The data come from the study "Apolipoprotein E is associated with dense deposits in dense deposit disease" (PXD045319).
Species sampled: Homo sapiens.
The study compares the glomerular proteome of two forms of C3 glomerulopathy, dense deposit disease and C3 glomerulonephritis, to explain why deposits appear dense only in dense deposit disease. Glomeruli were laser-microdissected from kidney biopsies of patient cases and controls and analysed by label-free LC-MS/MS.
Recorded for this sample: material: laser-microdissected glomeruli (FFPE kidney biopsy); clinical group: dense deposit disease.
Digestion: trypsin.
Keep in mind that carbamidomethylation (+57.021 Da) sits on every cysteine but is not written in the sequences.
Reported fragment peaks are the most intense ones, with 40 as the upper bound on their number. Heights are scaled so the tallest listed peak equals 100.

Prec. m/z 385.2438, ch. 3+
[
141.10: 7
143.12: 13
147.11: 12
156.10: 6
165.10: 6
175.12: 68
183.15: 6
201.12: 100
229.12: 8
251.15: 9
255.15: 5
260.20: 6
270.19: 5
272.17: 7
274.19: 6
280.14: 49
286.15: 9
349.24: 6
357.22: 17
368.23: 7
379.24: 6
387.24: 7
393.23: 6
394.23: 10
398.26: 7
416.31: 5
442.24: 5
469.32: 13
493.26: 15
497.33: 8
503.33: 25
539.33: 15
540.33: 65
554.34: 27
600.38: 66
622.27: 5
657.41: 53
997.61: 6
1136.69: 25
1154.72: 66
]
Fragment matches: {"175.12": "y1", "270.19": "b2", "274.19": "y2", "379.24": "precursor-18^3", "503.33": "y4", "554.34": "b5", "600.38": "y5", "657.41": "y6", "997.61": "y9"}
Peptide call: RLNIGPSK(me)VR (probable, 85%)
Modifications: methylation on K8 | Theoretical neutral mass: 1152.7091 Da | Error: +0.4 ppm | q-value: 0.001 | From protein: Collagen alpha-3(VI) chain (COL6A3, P12111) | Position in protein: 1465-1474 | Protein's organism: Homo sapiens | Neutral mass: 1152.710 Da | Order taken from the database: N3-I4, S7-K8